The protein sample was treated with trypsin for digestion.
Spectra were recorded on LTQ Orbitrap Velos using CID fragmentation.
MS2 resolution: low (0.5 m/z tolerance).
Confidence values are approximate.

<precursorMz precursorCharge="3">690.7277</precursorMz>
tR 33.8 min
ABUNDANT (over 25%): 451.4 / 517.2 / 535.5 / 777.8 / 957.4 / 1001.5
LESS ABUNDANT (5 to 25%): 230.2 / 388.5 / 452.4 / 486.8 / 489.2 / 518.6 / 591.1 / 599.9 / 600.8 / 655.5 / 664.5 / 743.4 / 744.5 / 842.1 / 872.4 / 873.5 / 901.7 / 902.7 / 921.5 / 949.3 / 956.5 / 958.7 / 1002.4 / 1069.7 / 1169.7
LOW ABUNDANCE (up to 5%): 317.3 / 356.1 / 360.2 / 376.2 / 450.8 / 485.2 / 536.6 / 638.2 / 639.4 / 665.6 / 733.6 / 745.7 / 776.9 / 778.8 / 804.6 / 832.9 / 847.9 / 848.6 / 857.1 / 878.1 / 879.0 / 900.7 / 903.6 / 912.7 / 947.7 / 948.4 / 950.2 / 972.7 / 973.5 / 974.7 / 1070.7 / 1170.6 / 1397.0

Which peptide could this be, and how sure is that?
[TMT6plex]-SAEPEEEPAPAK[TMT6plex]K[TMT6plex] (prob. 99%)

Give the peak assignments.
{"317.3": "b1", "360.2": "a2", "376.2": "y1", "451.4": "y4++", "486.8": "y5++", "489.2": "a3", "517.2": "b3", "518.6": "y10+++", "535.5": "y6++", "591.1": "y7-H2O++", "599.9": "y7++", "664.5": "y8++", "733.6": "y2", "743.4": "b5", "777.8": "y10++", "804.6": "y3", "842.1": "y11++", "847.9": "b12++", "872.4": "b6", "873.5": "b6 13C", "901.7": "y4", "902.7": "y4 13C", "972.7": "y5", "973.5": "y5 13C", "1001.5": "b7", "1002.4": "b7 13C", "1069.7": "y6", "1070.7": "y6 13C", "1169.7": "b9", "1170.6": "b9 13C"}